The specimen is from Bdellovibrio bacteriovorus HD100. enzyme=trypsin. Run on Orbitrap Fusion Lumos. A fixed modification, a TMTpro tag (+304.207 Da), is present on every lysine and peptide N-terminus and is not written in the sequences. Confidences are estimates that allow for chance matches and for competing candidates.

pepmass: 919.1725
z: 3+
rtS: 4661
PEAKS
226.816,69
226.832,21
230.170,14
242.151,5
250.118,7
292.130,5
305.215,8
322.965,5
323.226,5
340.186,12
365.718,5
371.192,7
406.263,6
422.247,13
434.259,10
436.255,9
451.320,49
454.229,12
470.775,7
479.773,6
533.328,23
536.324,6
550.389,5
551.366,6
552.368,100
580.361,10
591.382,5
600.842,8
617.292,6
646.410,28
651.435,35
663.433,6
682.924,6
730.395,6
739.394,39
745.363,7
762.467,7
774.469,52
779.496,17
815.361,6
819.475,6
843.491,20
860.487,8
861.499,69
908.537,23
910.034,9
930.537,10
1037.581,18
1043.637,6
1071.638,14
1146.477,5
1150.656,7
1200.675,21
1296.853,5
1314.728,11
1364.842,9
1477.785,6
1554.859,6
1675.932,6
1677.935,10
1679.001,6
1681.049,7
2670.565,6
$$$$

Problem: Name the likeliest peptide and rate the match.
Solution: EVIQSPLENYQLEEQVTK - 99%

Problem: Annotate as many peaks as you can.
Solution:
m/z 552.368: y2
m/z 861.499: b5
m/z 774.469: b4
m/z 451.320: y1
m/z 651.435: y3
m/z 646.410: b3
m/z 533.328: b2
m/z 908.537: y5
m/z 1200.675: b8
m/z 843.491: b5-H2O
m/z 1037.581: y6
m/z 779.496: y4
m/z 1071.638: b7
m/z 454.229: int. PLEN
m/z 340.186: int. PLE
m/z 1314.728: b9
m/z 434.259: b1
m/z 305.215: tag ion
m/z 1150.656: y7
m/z 371.192: int. QLE
m/z 762.467: y4-NH3
m/z 617.292: int. PLENY
m/z 1043.637: a7
m/z 1477.785: b10
m/z 406.263: a1
m/z 292.130: int. YQ
m/z 242.151: int. IQ

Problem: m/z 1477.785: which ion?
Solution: The peak at m/z 1477.785 is assigned to b10, which represents the first 10 residues (EVIQSPLENY), charge 1+.